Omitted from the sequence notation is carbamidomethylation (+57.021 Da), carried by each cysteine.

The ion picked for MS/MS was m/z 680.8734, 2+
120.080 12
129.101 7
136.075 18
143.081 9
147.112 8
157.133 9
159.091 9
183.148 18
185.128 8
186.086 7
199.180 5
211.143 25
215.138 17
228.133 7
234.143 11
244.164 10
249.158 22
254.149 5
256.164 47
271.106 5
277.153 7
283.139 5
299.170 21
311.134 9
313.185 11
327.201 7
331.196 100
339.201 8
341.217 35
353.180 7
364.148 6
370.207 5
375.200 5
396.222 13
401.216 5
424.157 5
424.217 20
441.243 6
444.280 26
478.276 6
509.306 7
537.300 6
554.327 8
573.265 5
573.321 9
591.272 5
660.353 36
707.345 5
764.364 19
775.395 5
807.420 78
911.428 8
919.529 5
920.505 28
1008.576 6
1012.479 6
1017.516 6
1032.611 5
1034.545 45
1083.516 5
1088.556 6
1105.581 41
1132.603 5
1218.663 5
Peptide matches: {"AALANIFSELPSK": 0.50, "AALANLFSELPSK": 0.50}
The I/L forms fit the peaks equally well.
Peak labels, assuming the first:
  331.196 y(3)
  807.420 y(7)
  256.164 b(3)
  1034.545 y(9)
  1105.581 y(10)
  660.353 y(6)
  920.505 y(8)
  444.280 y(4)
  211.143 internal-LP
  299.170 internal-LAN
  424.217 b(5)-NH3
  183.148 internal-LP-CO
  120.080 imm. F
  234.143 y(2)
  313.185 y(3)-H2O
  157.133 internal-AL-CO
  143.081 b(2)
  573.321 y(5)
  554.327 b(6)
  147.112 y(1)
  185.128 internal-AL
  186.086 internal-AN
  327.201 b(4)
  129.101 y(1)-H2O
  228.133 internal-NI
  537.300 b(6)-NH3
  441.243 b(5)
  1017.516 y(9)-NH3
  1088.556 y(10)-NH3
  364.148 internal-FSE
  370.207 internal-ALAN
  1218.663 y(11)
  375.200 internal-NIF

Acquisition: Digestion protease: trypsin. For these measurements the instrument was Orbitrap Fusion Lumos and fragmentation was done by HCD.